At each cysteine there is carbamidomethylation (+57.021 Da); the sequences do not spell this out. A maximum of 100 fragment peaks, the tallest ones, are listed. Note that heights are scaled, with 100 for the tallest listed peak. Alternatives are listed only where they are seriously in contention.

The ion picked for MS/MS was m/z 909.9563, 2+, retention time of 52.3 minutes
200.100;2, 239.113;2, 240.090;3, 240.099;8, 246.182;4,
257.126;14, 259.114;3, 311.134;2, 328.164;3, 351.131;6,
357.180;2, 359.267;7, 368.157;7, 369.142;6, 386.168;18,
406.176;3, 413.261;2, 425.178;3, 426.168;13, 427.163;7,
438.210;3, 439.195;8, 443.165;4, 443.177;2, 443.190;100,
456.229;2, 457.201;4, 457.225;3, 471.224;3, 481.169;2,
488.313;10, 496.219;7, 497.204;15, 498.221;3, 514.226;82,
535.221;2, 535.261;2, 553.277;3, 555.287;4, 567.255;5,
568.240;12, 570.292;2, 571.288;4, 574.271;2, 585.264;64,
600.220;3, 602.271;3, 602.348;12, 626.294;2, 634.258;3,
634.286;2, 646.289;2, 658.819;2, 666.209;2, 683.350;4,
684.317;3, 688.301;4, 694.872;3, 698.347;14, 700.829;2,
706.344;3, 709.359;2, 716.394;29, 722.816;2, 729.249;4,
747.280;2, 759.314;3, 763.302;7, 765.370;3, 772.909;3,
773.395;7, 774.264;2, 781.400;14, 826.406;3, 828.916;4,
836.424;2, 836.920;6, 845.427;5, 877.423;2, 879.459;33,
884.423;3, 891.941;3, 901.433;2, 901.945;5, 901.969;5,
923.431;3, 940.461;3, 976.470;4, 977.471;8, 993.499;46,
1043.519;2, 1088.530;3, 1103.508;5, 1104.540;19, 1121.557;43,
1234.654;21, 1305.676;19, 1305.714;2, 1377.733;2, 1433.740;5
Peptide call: [+42.0106]-SQQGAALQNYNNELVK (prob. 0.99)
Elemental formula: C77H123N23O28
Mass error: +4.0 ppm
Share of listed intensity explained: 77%
Backbone bonds with an ion: 14 of 15
Measured neutral mass: 1817.898 Da
Fragment assignments: 240.099: b(2)-H2O; 246.182: y(2); 257.126: internal-QQ; 328.164: internal-QGAA; 357.180: internal-NEL; 359.267: y(3); 368.157: b(3)-H2O; 369.142: b(3)-NH3; 386.168: b(3); 425.178: b(4)-H2O; 426.168: b(4)-NH3; 443.190: b(4); 488.313: y(4); 496.219: b(5)-H2O; 497.204: b(5)-NH3; 514.226: b(5); 567.255: b(6)-H2O; 568.240: b(6)-NH3; 585.264: b(6); 602.348: y(5); 698.347: b(7); 716.394: y(6); 781.400: y(14)++; 826.406: b(8); 836.424: y(15)-H2O++; 836.920: y(15)-NH3++; 845.427: y(15)++; 879.459: y(7); 901.433: prec-NH3++; 923.431: b(9)-NH3; 940.461: b(9); 976.470: y(8)-NH3; 993.499: y(8); 1103.508: b(10); 1104.540: y(9)-NH3; 1121.557: y(9); 1234.654: y(10); 1305.676: y(11); 1433.740: y(13)

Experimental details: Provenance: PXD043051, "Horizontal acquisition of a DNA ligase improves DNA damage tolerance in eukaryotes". Source species: Adineta vaga. Experimental condition: material: whole animal soluble protein extract. Protease for the digest: trypsin. The instrument in this experiment was timsTOF Pro.